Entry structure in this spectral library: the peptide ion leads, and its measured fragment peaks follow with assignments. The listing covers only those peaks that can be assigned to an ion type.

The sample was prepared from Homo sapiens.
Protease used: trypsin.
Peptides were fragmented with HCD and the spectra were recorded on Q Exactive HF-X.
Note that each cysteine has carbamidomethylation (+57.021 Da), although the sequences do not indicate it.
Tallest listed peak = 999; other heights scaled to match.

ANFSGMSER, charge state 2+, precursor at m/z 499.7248
104.054|25 "imm(M)"
120.082|516 "imm(F)"
158.094|160 "a2"
169.062|411 "b2-17"
175.120|243 "y1"
186.089|999 "b2"
207.115|99 "FS-28 internal"
217.081|22 "SE internal"
234.126|112 "NF-28 internal"
235.109|72 "FS internal"
262.120|47 "NF internal"
276.102|23 "SGM internal"
287.135|24 "y2-17"
304.165|35 "y2"
305.162|25 "a3"
316.131|62 "b3-17"
333.159|90 "b3"
374.169|71 "y3-17"
391.196|197 "y3"
403.163|50 "b4-17"
522.237|116 "y4"
562.235|28 "y5-17"
579.260|885 "y5"
648.280|57 "y6-18"
649.271|27 "y6-17"
666.292|979 "y6"
795.354|48 "y7-18"
796.340|40 "y7-17"
813.362|708 "y7"
927.399|38 "y8"
Conf.: confident

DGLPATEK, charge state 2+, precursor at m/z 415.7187
102.056|217 "imm(E)"
129.103|723 "y1-18"
130.087|506 "y1-17"
147.114|999 "y1"
258.146|304 "a3"
273.152|463 "y5(2+)"
276.157|538 "y2"
358.205|114 "y7(2+)"
365.182|194 "b4-18"
383.194|107 "b4"
448.241|230 "y4"
545.297|396 "y5"
715.407|365 "y7"
Conf.: fairly confident